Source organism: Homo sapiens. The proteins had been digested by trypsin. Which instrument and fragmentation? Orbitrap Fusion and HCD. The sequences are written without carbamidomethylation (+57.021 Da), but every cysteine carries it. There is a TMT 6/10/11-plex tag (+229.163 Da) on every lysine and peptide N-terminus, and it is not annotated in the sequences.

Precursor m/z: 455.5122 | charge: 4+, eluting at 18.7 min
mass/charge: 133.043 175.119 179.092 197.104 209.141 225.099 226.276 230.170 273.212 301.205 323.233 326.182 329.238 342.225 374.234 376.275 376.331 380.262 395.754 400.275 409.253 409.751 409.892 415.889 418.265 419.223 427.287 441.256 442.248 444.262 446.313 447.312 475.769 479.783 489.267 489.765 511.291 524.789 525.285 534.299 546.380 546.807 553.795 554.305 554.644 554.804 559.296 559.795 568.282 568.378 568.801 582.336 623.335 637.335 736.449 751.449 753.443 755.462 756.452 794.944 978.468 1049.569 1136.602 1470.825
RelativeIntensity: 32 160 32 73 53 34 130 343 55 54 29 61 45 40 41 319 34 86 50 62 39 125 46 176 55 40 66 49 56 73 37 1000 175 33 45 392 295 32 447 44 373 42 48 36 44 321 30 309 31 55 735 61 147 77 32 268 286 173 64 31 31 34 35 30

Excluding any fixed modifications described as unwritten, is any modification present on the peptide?
The answer is no.

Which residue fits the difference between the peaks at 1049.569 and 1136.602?
A residue mass of 87.032, that of serine (S), matches the observed gap of 87.033.

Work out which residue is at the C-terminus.
The residue is lysine (K).

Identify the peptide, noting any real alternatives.
KCACASHVAK
Match confidence: near certain, 99%

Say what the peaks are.
133.043  C(cam) immonium
197.104  int(SH-28)
225.099  int(SH)
230.170  intact tag
342.225  y4^2
374.234  b2^2
376.275  y1
409.751  b3^2
447.312  y2
489.765  b4^2
525.285  b5^2
546.380  y3
559.795  b6-18^2
568.801  b6^2
637.335  b7^2
753.443  y5-17
1049.569  b5
1136.602  b6

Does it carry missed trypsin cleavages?
Missed after K1; count 1.

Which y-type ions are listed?
y1, y2, y3 and y4.